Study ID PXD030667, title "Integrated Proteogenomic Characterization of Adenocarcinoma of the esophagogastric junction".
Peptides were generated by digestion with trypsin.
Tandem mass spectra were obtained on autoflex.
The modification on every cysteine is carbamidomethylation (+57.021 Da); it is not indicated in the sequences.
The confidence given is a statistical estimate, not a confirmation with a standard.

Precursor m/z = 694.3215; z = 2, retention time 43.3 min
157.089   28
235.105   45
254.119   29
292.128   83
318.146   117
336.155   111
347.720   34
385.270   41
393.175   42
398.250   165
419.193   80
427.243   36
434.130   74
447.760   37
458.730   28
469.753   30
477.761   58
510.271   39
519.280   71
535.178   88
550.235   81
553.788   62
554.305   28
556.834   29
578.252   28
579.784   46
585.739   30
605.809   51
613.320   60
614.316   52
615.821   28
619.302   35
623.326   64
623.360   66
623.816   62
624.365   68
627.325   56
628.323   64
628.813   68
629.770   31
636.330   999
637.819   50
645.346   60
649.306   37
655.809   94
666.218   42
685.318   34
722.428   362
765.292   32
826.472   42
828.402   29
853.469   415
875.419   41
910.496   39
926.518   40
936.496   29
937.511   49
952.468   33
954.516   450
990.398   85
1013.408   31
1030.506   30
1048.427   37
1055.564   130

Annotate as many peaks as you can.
{"434.130": "y3 +TS(ph)F", "535.178": "y4 +T", "666.218": "y5 +M", "765.292": "y6 +V", "990.398": "y8 +PQ", "398.250": "b3 +IQR", "623.360": "b5 +PQ", "722.428": "b6 +V", "853.469": "b7 +M", "954.516": "b8 +T", "477.761": "b8++", "1055.564": "b9 +T", "235.105": "y2-H3PO4", "336.155": "y3-H3PO4", "519.280": "b9-H2O++", "926.518": "a8", "685.318": "prec-H2O++"}

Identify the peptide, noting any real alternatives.
IQRPQVMTTS(ph)F - very high, 98%

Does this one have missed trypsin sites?
None.

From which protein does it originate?
Mucin-17 (MUC17, Q685J3), residues 4483 to 4493.